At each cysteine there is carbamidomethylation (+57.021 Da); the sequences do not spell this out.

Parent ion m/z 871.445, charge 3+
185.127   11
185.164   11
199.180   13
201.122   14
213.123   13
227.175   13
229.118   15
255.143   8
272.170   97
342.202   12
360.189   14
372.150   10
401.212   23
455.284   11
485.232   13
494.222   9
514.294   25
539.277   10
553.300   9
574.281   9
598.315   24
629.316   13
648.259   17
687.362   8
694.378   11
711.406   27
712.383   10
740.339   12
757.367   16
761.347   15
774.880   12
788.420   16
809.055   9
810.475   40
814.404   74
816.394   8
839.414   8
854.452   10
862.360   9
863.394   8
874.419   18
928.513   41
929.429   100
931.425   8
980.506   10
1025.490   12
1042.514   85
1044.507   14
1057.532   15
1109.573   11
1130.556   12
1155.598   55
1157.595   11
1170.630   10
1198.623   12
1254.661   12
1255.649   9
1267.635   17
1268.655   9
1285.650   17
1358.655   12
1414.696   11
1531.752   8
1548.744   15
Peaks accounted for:
272.170: y2 +PR
401.212: y3 +E
514.294: y4 +L
629.316: y5 +D
814.404: y7 +GQ
929.429: y8 +D
1042.514: y9 +L
1155.598: y10 +L
1254.661: y11 +V
1414.696: y12 +C
372.150: b4
485.232: b5 +L
598.315: b6 +L
711.406: b7 +L
810.475: b8 +V
1198.623: b12
1358.655: b13 +C
255.143: y2-NH3
1025.490: y9-NH3
694.378: b7-NH3
1109.573: b11-H2O
1170.630: a12
199.180: int. LL-CO
201.122: int. VT
227.175: int. LL
229.118: int. DL
342.202: int. DLL
455.284: int. DLLL
Leading candidate: AGQDLLLVTSEACVLLDGQDLEPR [confident]
Calculated mass: 2611.3163 Da; Explained intensity: 63%; Backbone bonds with an ion: 15 of 23; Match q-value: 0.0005; Protein: Protein FAM234A (Fam234a, Q8C0Z1); Position in protein: 341-364; Taxon: Mus musculus; Neutral mass: 2611.313 Da; Stretches of unproven order: A1-D4, T9-A12, G18-Q19, P23-R24

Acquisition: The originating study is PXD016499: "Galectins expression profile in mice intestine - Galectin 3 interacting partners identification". Sample: Mus musculus. Recorded for this sample: strain: C57BL/6; material: jejunum enterocytes. For digestion, trypsin was used. Ion dissociation was performed by HCD.